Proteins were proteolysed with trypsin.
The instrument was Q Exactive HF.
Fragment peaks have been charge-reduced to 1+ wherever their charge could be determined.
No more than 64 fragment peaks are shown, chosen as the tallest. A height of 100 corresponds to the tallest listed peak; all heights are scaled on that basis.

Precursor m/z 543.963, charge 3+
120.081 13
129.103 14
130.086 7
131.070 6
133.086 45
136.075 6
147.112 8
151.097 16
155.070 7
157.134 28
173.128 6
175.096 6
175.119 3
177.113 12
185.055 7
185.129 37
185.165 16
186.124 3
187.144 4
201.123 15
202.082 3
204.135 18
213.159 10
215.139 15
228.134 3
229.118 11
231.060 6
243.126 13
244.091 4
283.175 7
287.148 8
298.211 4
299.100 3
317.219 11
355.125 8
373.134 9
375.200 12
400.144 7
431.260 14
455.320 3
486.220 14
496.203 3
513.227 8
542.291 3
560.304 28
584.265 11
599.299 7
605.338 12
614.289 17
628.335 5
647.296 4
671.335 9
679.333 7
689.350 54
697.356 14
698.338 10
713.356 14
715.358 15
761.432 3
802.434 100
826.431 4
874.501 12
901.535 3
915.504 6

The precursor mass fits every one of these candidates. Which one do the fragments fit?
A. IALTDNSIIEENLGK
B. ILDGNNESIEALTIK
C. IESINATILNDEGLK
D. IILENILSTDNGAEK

Option A.

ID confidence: 99%
Peak labels:
y1-H2O+	129.10
y1-NH3+	130.09
y1+	147.11
a2+	157.13
int(SI-CO)	173.13
b2+	185.13
y2-H2O+	186.12
int(LT-CO)	187.14
int(SI)	201.12
int(NS)	202.08
y2+	204.14
int(LT)	215.14
int(NL)	228.13
int(EN)	244.09
b3+	298.21
y3+	317.22
int(EEN-H2O)	355.13
int(EEN)	373.13
y4+	431.26
int(IEEN)	486.22
y5-H2O+	542.29
y5+	560.30
b6+	628.34
y6-H2O+	671.34
y6+	689.35
b7-H2O+	697.36
b7-NH3+	698.34
b7+	715.36
y7+	802.43
y8+	915.50